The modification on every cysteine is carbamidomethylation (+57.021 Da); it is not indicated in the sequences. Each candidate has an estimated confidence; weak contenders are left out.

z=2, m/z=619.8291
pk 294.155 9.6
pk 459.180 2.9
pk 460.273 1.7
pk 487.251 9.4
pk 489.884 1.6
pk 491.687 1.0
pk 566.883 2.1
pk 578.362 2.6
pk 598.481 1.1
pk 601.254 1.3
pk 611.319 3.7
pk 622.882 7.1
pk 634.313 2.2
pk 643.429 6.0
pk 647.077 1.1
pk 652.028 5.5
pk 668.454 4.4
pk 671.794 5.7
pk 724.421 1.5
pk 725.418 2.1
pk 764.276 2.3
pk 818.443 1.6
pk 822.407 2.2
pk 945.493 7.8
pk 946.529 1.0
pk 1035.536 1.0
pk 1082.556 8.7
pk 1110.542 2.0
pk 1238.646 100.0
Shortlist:
  GVHPK[+86.0368]FPEGGK | 85%
  none of these | 15%
Molecular formula: C57H87N15O16 | Error: -1.5 ppm | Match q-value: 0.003 | Protein match: NADH-cytochrome b5 reductase 1 (Cyb5r1, Q9DB73) | Neutral mass: 1237.644 Da | Residues whose order the peaks leave open: G1-V2, P4-K5, P7-G9, G10-K11
Labelled peaks: b3 294.155 | y5 487.251 | precursor-NH3 2+ 611.319 | y6 634.313 | y8 945.493 | b9 1035.536 | y9 1082.556 | precursor 1238.646

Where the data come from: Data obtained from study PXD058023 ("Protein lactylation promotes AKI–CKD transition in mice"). The origin of the sample is Mus musculus. Proteins were proteolysed with trypsin. Mass spectrometer used: timsTOF Pro. Processing: isotope clusters collapsed and converted to charge 1; other peaks left as measured.